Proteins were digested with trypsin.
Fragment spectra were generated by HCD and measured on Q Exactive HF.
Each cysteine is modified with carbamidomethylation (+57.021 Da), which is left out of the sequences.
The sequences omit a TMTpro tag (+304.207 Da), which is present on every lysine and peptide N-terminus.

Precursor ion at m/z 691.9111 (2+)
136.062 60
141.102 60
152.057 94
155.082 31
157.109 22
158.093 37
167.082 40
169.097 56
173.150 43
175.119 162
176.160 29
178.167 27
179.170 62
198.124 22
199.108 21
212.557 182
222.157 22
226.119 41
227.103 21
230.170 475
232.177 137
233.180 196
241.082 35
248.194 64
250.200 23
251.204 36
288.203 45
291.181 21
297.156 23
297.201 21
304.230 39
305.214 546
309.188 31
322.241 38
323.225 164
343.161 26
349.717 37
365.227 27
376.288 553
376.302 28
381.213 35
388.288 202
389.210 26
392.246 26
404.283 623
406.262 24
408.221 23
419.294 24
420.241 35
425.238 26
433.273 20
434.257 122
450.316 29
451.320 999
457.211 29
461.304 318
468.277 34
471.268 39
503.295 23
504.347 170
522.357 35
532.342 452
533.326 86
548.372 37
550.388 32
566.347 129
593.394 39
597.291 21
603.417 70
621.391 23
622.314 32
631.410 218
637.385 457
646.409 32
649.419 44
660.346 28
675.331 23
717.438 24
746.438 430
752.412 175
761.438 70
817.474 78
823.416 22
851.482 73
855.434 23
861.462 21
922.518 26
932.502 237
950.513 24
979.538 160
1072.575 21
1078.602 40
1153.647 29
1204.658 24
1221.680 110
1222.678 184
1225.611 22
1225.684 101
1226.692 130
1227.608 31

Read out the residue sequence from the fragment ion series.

The precursor appears at m/z 691.9111 with charge 2+; its neutral mass is 1381.808 Da.

y series read C-terminus first; origin at water plus a proton (19.018):
y1 451.320: +432.302 = K(+304.21)
y2 566.347: +115.027 = D
y3 637.385: +71.038 = A
y4 752.412: +115.027 = possibly D
y5 851.482: +99.070 = V
y6 922.518: +71.036 = A
y7 979.538: +57.020 = G
Intact peptide (MH+) less the final y ion: 403.28 = V with the terminal +304.21

b series, N-terminal end first, starting from the mass of a proton (1.007):
b1 404.283: +403.276 = V with the terminal +304.21
b2 461.304: +57.021 = G
b3 532.342: +71.038 = A
b4 631.410: +99.068 = V
b5 746.438: +115.028 = possibly D
b6 817.474: +71.036 = A
b7 932.502: +115.028 = D
Whole peptide (MH+, less water) minus the last b ion: 432.30 = K(+304.21)

Putting the steps together: VGAV[115.028 Da]ADK. This is not a full sequence.

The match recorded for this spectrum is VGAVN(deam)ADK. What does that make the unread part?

The gap of 115.028 is N(deam), calculated 115.027.
Total: 1381.806 Da calculated, 1381.808 Da from the precursor.

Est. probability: 99%
Peak identities: 451.32 is y1; 404.28 is b1; 376.29 is a1; 305.21 is intact tag; 637.39 is y3; 532.34 is b3; 746.44 is b5; 461.30 is b2; 932.50 is b7; 631.41 is b4; 752.41 is y4; 504.35 is a3; 979.54 is y7; 566.35 is y2; 817.47 is b6; 851.48 is y5; 603.42 is a4; 343.16 is int(GAVN(deam)); 922.52 is y6